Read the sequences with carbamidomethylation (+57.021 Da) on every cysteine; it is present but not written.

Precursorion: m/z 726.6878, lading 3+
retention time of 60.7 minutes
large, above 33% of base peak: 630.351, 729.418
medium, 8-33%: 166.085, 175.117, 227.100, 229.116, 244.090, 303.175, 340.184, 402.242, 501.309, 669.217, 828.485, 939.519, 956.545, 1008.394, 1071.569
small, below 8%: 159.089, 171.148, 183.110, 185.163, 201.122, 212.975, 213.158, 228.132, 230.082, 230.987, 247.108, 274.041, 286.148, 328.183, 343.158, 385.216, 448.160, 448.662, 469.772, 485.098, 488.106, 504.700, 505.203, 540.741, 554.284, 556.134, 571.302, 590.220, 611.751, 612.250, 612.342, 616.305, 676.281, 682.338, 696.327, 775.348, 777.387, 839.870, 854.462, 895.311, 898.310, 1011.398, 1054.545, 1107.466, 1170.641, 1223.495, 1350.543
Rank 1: unidentified

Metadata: The protease here was trypsin. Fragmentation type: HCD.